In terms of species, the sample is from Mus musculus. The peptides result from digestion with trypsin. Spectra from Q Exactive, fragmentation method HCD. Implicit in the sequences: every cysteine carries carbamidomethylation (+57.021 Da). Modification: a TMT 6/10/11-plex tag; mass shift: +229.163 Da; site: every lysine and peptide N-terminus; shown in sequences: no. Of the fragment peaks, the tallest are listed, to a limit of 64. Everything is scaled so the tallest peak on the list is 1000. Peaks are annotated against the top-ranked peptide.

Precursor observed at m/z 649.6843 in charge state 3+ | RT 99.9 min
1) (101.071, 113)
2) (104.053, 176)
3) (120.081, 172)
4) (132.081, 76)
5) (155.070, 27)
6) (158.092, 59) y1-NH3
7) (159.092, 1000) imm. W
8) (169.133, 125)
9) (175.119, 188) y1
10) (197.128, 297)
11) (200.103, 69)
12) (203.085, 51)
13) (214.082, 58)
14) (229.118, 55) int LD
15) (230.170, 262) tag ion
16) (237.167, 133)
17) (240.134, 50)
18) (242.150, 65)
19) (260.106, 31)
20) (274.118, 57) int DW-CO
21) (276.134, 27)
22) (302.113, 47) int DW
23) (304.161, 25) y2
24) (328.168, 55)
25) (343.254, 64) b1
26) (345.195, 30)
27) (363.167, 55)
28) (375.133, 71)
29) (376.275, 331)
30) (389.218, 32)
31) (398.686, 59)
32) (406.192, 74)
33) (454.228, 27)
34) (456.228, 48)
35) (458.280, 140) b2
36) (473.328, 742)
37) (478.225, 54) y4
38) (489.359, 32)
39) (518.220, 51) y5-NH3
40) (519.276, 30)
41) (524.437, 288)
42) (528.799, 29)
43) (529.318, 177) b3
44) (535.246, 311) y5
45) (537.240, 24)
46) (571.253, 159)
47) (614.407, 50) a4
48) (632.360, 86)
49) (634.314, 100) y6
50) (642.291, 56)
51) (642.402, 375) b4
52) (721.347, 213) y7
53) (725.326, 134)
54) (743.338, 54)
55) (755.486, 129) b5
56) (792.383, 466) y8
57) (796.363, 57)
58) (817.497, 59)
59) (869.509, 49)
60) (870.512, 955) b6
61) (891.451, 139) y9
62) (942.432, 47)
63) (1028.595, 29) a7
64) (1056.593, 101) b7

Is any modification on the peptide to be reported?
No, there is none to report.

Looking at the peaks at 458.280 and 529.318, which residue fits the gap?
With a residue mass of 71.037, alanine (A) matches the gap of 71.038.

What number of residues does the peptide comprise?
16 residues in total.

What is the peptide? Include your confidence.
IDALLDWVASVGSSER - firm, 99%

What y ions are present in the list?
y1, y2, y4, y5, y6, y7, y8 and y9.